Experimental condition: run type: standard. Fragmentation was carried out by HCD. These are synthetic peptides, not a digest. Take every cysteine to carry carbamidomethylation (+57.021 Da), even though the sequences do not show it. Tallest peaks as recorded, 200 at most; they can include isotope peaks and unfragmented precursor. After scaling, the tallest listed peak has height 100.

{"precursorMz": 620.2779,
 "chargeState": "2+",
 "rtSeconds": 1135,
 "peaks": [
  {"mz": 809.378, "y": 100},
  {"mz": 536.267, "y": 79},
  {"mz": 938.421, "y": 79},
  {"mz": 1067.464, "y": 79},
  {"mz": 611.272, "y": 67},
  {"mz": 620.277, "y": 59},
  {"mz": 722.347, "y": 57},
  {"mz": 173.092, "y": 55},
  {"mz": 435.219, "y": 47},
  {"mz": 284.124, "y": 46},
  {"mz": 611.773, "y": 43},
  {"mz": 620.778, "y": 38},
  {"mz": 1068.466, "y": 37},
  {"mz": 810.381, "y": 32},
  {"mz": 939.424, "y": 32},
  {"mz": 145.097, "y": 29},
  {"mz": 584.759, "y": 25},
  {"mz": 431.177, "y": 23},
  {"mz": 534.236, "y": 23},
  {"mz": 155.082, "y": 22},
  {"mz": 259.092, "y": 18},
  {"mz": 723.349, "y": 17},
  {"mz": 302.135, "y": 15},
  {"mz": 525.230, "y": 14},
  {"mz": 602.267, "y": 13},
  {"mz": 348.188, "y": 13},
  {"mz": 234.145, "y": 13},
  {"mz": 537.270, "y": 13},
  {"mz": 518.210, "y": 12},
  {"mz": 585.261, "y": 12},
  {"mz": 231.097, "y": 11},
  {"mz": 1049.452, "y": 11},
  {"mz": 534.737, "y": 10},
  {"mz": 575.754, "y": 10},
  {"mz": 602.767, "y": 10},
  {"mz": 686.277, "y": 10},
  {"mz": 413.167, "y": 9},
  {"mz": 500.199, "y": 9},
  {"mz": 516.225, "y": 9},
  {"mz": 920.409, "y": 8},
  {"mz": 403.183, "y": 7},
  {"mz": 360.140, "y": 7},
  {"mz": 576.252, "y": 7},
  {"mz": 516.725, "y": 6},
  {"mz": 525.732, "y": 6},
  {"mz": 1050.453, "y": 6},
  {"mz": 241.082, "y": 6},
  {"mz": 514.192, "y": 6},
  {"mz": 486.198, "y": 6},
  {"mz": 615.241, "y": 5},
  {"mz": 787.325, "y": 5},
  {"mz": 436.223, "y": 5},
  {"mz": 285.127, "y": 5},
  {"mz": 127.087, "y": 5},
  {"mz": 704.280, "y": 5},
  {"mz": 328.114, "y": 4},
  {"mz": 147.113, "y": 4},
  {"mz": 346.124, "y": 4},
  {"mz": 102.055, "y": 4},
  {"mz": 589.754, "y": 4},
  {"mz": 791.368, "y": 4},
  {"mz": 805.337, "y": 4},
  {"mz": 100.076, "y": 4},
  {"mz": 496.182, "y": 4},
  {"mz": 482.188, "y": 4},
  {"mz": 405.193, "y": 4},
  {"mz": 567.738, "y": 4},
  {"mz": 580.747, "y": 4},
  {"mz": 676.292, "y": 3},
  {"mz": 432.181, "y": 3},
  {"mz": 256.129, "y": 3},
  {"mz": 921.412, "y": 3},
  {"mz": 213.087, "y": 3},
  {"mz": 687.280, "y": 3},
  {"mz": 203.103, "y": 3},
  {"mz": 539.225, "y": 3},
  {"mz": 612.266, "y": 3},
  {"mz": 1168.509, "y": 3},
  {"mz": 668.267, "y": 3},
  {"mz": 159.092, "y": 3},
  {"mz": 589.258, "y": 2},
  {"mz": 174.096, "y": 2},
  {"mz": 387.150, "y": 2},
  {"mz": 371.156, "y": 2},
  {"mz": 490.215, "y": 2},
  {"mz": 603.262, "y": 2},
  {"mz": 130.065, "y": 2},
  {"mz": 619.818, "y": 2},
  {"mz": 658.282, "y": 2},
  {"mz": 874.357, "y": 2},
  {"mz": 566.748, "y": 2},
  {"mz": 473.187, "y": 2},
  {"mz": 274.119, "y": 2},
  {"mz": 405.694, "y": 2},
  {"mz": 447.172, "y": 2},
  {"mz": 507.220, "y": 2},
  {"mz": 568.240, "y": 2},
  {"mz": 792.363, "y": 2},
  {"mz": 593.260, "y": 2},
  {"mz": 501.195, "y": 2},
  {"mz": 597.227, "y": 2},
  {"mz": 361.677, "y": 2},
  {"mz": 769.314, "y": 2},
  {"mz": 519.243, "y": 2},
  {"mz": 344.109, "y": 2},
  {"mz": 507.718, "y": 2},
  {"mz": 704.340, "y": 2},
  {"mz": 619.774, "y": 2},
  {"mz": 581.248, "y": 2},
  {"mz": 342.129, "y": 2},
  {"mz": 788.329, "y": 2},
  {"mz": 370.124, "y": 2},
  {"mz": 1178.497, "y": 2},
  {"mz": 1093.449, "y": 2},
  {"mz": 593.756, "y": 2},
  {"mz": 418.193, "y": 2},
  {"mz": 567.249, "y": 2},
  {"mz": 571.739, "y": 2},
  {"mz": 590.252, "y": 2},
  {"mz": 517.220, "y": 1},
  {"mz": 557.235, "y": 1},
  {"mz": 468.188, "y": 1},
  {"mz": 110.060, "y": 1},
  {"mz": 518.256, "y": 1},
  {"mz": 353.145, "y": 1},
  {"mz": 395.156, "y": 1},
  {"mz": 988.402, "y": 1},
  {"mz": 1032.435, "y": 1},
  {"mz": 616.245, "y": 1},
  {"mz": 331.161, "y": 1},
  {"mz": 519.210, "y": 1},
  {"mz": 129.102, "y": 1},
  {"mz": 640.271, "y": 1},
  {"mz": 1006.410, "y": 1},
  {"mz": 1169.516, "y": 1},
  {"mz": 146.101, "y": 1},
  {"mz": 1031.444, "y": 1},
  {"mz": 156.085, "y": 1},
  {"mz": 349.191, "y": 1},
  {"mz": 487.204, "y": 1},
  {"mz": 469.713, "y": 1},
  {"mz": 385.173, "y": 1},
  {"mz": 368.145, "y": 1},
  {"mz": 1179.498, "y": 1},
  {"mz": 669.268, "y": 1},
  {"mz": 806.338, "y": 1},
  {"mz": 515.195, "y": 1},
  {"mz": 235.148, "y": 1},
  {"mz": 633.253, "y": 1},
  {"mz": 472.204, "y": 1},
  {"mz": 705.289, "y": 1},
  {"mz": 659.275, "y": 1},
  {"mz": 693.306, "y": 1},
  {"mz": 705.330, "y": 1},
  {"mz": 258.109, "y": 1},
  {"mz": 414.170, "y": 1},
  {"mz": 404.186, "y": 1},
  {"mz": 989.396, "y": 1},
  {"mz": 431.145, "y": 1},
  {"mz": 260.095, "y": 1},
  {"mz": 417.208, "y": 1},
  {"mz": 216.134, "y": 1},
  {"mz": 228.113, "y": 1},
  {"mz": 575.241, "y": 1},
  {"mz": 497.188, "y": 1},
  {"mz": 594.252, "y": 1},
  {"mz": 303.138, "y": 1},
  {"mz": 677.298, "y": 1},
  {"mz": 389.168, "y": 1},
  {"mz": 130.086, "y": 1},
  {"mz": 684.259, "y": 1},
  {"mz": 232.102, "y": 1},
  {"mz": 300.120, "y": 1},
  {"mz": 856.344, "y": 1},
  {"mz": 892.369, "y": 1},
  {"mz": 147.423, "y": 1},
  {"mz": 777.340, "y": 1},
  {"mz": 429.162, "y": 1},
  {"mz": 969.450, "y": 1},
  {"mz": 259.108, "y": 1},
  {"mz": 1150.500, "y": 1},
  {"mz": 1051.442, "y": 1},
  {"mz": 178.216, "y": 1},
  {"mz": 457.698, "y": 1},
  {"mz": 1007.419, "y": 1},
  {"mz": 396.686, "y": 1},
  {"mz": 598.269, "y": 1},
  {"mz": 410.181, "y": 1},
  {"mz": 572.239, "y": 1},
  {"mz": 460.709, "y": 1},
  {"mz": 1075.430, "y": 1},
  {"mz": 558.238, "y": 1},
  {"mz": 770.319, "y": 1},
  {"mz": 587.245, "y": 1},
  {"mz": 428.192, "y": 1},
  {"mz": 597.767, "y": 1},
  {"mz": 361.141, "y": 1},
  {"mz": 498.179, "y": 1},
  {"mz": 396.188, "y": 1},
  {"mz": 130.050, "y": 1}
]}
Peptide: ATEESWTSNSK
Certainty: firm
Other candidates: -
Modifications: none
Precursor error: -0.2 ppm
Intensity explained: 87%
Backbone bonds with an ion: 10 of 10
Peak annotations: 809.378 is y7; 536.267 is y5; 938.421 is y8; 1067.464 is y9; 611.272 is parent-H2O++; 620.277 is parent++; 722.347 is y6; 173.092 is b2; 435.219 is y4; 284.124 is b3-H2O; 611.773 is parent-H2O++ M+1; 620.778 is parent++ M+1; 1068.466 is y9 M+1; 810.381 is y7 M+1; 939.424 is y8 M+1; 145.097 is a2; 584.759 is y10++; 431.177 is b4; 534.236 is y9++; 155.082 is b2-H2O; 259.092 is int. EE; 723.349 is y6 M+1; 302.135 is b3; 525.230 is y9-H2O++; 348.188 is y3; 234.145 is y2; 537.270 is y5 M+1; 518.210 is b5; 585.261 is y10++ M+1; 231.097 is int. TE; 1049.452 is y9-H2O; 534.737 is y9++ M+1; 575.754 is y10-H2O++; 686.277 is b6-H2O; 413.167 is b4-H2O; 500.199 is b5-H2O; 920.409 is y8-H2O; 403.183 is a4; 360.140 is int. TEE; 576.252 is y10-H2O++ M+1; 525.732 is y9-H2O++ M+1; 1050.453 is y9-H2O M+1; 241.082 is int. EE-H2O; 787.325 is b7-H2O; 436.223 is y4 M+1; 285.127 is b3-H2O M+1; 328.114 is int. EES-H2O; 147.113 is y1; 346.124 is int. EES; 102.055 is imm. E; 791.368 is y7-H2O; 805.337 is b7; 405.193 is y7++; 432.181 is b4 M+1; 921.412 is y8-H2O M+1; 213.087 is int. TE-H2O; 687.280 is b6-H2O M+1; 203.103 is int. TE-CO; 1168.509 is y10; 159.092 is imm. W; 174.096 is b2 M+1; 490.215 is a5; 874.357 is b8-H2O; 274.119 is int. SW; 405.694 is y7++ M+1; 447.172 is int. TEES; 361.677 is y6++; 519.243 is y5-NH3; 704.340 is y6-H2O; 342.129 is int. TEE-H2O; 788.329 is b7-H2O M+1; 1093.449 is b10; 418.193 is y4-NH3; 518.256 is y5-H2O; 988.402 is b9-H2O; 331.161 is y3-NH3; 519.210 is b5 M+1; 129.102 is y1-H2O; 1006.410 is b9; 1169.516 is y10 M+1; 146.101 is a2 M+1; 156.085 is b2-H2O M+1; 349.191 is y3 M+1; 469.713 is y8++; 806.338 is b7 M+1; 235.148 is y2 M+1; 414.170 is b4-H2O M+1; 404.186 is a4 M+1; 260.095 is int. EE M+1; 417.208 is y4-H2O; 216.134 is y2-H2O; 303.138 is b3 M+1; 130.086 is y1-NH3; 232.102 is int. TE M+1; 892.369 is b8; 777.340 is a7; 1150.500 is y10-H2O; 1007.419 is b9 M+1; 460.709 is y8-H2O++; 1075.430 is b10-H2O; 361.141 is int. TEE M+1; 396.188 is y7-H2O++